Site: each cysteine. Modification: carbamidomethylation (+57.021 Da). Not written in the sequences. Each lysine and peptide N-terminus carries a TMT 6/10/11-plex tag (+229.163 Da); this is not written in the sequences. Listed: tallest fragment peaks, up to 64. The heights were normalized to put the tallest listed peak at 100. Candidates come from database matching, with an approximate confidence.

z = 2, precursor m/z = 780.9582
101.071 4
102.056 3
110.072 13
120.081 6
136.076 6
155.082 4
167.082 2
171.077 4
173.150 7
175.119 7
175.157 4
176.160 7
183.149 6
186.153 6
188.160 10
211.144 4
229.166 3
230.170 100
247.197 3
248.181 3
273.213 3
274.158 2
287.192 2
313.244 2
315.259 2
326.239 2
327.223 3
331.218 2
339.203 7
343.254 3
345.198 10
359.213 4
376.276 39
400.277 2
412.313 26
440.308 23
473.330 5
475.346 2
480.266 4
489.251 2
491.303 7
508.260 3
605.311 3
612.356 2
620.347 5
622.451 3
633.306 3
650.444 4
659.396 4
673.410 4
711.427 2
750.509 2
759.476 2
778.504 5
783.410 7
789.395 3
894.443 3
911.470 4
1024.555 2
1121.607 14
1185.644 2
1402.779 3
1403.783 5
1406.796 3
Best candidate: PLPLQYEDK 99%
Elemental formula: C67[13C]8H119N13[15N]2O20
Bonds covered: 8 of 8
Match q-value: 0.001
Source protein: Complement factor D (Cfd, P03953)
Residues: 133-141
Measured neutral mass: 1559.902 Da
Peak annotations: Q immonium 101.071, E immonium 102.056, Y immonium 136.076, whole tag 230.170, b1 327.223, int(PLQ) 339.203, y1 376.276, a2 412.313, b2 440.308, y2 491.303, y3 620.347, a4 622.451, b4 650.444, a5 750.509, b5 778.504, y4 783.410, y5-NH3 894.443, y5 911.470, y6 1024.555, y7 1121.607, b8 1185.644

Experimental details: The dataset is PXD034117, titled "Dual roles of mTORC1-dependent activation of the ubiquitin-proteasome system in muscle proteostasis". Sampled organism(s): Mus musculus. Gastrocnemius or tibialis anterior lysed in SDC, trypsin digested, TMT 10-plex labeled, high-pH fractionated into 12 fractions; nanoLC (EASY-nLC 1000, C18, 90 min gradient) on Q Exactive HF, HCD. Recorded for this sample: material: skeletal muscle. Proteins were cut into peptides with trypsin. The spectra were recorded on Q Exactive HF.